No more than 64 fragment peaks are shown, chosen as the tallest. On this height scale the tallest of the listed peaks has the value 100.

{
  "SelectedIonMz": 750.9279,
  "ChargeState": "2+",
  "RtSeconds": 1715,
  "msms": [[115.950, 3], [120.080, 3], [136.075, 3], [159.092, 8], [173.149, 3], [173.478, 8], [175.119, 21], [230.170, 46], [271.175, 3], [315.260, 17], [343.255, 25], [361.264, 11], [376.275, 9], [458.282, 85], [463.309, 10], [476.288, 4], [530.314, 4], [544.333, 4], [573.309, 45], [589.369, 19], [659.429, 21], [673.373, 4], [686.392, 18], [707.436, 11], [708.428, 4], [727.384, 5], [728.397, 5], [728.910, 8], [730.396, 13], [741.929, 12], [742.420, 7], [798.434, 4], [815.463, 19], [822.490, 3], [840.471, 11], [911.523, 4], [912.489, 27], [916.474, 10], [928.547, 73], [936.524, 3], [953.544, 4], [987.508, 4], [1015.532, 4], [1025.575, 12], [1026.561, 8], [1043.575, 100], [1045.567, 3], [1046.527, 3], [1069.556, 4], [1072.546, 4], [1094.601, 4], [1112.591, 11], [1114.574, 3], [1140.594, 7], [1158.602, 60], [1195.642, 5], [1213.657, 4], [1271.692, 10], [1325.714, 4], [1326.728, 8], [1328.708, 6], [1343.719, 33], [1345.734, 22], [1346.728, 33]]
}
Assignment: [+229.1629]-IN[+0.9840]DLPELSTLR
Confidence in the match: 99%
Lower-ranked matches: none close
Modifications: a TMT 6/10/11-plex tag on the N-terminus and deamidation on N2 | Molecular formula: C63[13C]4H114N15[15N]O22 | Precursor mass error: +1.0 ppm | Backbone bonds with an ion: 8 of 10 | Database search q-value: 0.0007 | From protein: IST1-like protein (CHLRE_10g435400v5, A0A2K3DA55) | Species: Chlamydomonas reinhardtii | Precursor neutral mass: 1499.841 Da
Peak annotations:
- 1043.575: y9
- 458.282: b2
- 928.547: y8
- 1158.602: y10
- 230.170: intact tag
- 573.309: b3
- 912.489: b6
- 343.255: b1
- 175.119: y1
- 815.463: y7
- 589.369: y5
- 686.392: b4
- 315.260: a1
- 741.929: parent-H2O++
- 1025.575: b7
- 1326.728: b10
- 742.420: parent-NH3++
- 1140.594: y10-H2O
- 1195.642: b9-H2O
- 1094.601: b8-H2O
- 1213.657: b9
- 798.434: y7-NH3
- 476.288: y4
- 911.523: y8-NH3
- 271.175: y2-NH3

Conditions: The biological source of the sample is Chlamydomonas reinhardtii. The digesting enzyme was trypsin. For these measurements the instrument was Orbitrap Fusion and fragmentation was done by HCD.